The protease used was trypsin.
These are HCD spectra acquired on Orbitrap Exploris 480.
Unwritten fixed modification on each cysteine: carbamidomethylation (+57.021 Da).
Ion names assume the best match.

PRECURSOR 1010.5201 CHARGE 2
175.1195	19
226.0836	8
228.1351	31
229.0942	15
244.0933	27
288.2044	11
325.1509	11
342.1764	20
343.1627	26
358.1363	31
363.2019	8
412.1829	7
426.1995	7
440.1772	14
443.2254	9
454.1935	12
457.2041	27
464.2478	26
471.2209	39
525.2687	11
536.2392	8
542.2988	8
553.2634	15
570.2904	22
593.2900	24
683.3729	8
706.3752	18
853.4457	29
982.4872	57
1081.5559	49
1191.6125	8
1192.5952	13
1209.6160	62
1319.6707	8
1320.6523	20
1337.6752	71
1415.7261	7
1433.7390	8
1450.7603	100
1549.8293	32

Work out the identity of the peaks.
- 175.12: y1
- 363.20: y3
- 464.25: y4
- 593.29: y5
- 706.38: y6
- 853.45: y7
- 982.49: y8
- 1081.56: y9
- 1209.62: y10
- 1337.68: y11
- 1450.76: y12
- 1549.83: y13
- 228.14: b2
- 342.18: b3
- 471.22: b4
- 570.29: b5
- 683.37: b6
- 1191.61: y10-H2O
- 1192.60: y10-NH3
- 1319.67: y11-H2O
- 1320.65: y11-NH3
- 1433.74: y12-NH3
- 325.15: b3-NH3
- 454.19: b4-NH3
- 553.26: b5-NH3
- 443.23: a4
- 542.30: a5
- 226.08: int. NE-H2O
- 229.09: int. NN
- 244.09: int. NE
- 343.16: int. NEV
- 358.14: int. NNE
- 457.20: int. NNEV

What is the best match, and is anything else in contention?
INNEVLQQVEFLETTSR (prob. 99%)

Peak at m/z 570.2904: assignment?
The signal at m/z 570.2904 corresponds to b5, namely the first 5 residues (INNEV), charge 1+.

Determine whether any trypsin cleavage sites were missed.
Count: 0.

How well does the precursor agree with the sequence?
Error in ppm: -0.8 (calculated m/z 1010.5209).